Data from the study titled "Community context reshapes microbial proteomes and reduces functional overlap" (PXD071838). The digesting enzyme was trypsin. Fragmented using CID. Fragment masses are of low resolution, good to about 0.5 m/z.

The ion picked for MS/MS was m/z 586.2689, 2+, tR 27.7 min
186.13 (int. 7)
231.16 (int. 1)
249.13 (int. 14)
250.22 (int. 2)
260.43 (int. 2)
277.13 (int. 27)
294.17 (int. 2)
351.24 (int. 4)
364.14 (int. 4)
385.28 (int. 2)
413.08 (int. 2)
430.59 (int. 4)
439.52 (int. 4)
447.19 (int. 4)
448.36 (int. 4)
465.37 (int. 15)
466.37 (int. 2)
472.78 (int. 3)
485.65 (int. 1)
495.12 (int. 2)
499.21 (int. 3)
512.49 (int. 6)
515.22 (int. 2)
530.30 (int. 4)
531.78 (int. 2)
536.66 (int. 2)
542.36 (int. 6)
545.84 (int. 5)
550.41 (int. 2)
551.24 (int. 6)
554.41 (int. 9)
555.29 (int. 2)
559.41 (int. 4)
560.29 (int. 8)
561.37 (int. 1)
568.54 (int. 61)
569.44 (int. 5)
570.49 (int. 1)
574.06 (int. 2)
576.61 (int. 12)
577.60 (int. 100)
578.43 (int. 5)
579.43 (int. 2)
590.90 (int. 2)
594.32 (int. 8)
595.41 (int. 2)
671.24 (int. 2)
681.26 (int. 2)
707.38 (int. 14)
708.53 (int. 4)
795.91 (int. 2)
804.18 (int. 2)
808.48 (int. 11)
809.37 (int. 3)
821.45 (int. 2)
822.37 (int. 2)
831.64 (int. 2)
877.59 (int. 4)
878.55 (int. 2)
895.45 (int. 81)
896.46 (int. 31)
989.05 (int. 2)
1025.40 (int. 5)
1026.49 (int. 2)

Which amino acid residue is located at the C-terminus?
K = lysine.

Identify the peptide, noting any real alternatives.
1. FESTLENGM(ox)K | 99%

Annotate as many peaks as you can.
249.13 -> a2; 277.13 -> b2; 351.24 -> y3; 364.14 -> b3; 465.37 -> y4 or b4; 560.29 -> b5-18; 561.37 -> b5-18 13C; 577.60 -> prec-18^2+; 594.32 -> y5; 595.41 -> y5 13C; 707.38 -> y6 or b6; 808.48 -> y7; 809.37 -> y7 13C; 821.45 -> b7; 877.59 -> y8-18; 895.45 -> y8; 896.46 -> y8 13C; 1025.40 -> b9; 1026.49 -> b9 13C

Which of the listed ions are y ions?
y3, y5, y7 and y8.